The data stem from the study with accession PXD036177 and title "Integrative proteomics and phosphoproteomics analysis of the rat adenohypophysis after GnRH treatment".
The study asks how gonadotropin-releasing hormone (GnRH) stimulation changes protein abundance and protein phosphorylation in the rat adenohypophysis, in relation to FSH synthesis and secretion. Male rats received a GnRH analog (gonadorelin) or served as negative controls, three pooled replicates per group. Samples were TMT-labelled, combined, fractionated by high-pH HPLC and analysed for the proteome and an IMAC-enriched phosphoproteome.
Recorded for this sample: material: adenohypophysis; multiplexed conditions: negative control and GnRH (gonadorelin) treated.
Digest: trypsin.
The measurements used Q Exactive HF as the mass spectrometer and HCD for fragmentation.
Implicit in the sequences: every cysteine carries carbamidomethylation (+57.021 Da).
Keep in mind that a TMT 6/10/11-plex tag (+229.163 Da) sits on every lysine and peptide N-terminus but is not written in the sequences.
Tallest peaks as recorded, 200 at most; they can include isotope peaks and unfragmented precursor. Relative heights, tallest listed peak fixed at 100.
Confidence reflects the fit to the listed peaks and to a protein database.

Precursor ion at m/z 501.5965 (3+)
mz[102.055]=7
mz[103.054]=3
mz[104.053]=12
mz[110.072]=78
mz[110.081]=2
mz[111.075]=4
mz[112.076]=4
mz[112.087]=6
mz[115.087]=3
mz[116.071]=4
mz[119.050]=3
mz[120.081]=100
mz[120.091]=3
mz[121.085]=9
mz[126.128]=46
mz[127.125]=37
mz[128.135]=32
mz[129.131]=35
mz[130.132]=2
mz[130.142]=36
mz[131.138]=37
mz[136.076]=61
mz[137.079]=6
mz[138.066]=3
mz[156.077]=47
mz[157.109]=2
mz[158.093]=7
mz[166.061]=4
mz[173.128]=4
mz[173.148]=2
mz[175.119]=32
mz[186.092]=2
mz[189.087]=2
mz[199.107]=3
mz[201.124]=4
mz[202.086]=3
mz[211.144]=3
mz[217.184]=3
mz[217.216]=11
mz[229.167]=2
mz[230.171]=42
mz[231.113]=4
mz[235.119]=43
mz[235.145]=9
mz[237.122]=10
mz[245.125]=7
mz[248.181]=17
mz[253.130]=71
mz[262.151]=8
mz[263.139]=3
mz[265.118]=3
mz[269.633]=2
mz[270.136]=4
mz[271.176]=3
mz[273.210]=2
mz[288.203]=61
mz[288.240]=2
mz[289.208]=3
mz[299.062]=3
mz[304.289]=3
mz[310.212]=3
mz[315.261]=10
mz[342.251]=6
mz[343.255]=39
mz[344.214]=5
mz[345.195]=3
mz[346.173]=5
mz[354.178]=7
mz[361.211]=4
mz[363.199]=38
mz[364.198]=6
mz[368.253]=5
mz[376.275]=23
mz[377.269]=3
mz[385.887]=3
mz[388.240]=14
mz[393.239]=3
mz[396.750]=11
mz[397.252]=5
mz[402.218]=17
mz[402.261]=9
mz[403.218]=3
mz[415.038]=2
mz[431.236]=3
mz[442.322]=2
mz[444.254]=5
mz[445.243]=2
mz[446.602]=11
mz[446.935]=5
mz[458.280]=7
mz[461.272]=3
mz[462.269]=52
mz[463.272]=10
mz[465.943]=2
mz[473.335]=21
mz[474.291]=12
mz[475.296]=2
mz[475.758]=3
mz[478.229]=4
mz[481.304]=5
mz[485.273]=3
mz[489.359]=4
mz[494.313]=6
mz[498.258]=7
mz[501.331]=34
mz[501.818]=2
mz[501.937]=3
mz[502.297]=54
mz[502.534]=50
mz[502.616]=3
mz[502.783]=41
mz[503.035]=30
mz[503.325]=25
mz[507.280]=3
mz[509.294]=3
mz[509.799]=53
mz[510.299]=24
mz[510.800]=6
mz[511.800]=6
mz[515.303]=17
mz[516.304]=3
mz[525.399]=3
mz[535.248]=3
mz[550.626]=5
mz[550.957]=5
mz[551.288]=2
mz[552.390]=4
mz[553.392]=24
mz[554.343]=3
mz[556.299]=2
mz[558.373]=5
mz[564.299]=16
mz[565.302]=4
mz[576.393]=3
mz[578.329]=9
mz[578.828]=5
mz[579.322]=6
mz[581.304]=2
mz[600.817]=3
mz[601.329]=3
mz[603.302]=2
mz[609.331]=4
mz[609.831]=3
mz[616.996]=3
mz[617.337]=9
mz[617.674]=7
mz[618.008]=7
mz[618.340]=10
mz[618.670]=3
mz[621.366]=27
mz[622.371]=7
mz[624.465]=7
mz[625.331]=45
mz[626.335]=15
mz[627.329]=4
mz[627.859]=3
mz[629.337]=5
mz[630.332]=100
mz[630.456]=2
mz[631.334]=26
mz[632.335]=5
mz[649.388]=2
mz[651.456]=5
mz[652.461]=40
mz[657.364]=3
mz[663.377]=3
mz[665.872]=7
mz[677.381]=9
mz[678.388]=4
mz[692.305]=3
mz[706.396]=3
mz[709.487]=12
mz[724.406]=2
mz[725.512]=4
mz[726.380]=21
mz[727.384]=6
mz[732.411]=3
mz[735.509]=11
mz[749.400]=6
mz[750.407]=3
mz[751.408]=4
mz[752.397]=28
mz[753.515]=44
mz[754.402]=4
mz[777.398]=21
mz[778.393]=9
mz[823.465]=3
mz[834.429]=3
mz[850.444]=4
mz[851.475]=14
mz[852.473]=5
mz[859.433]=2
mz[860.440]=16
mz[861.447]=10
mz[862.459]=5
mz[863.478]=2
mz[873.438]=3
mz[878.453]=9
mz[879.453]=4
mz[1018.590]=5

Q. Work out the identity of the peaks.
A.
m/z 120.081: F immonium
m/z 630.332: b4
m/z 136.076: Y immonium
m/z 462.269: y4
m/z 126.128: reporter
m/z 625.331: y5
m/z 230.171: whole tag
m/z 363.199: y3
m/z 127.125: reporter
m/z 131.138: reporter
m/z 130.142: reporter
m/z 129.131: reporter
m/z 128.135: reporter
m/z 175.119: y1
m/z 631.334: b4 13C
m/z 777.398: b5
m/z 726.380: y6
m/z 515.303: b3
m/z 402.218: b2
m/z 860.440: b6-H2O
m/z 626.335: y5 13C
m/z 463.272: y4 13C
m/z 861.447: b6-H2O 13C
m/z 878.453: b6
m/z 121.085: F immonium 13C
m/z 262.151: y2
m/z 245.125: y2-NH3
m/z 158.093: y1-NH3
m/z 727.384: y6 13C
m/z 137.079: Y immonium 13C
m/z 112.087: R-NH3 immonium
m/z 749.400: a5
m/z 346.173: y3-NH3
m/z 632.335: b4 13C2
m/z 444.254: y4-H2O
m/z 879.453: b6 13C
m/z 403.218: b2 13C
m/z 750.407: a5 13C
m/z 516.304: b3 13C
m/z 157.109: y1-H2O
m/z 130.132: reporter
m/z 445.243: y4-NH3

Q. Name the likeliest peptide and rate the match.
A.
1) GDLDFTYVTSR: 99%

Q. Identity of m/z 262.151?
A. The identity of the m/z 262.151 peak is y2: the last 2 residues (SR), charge 1+.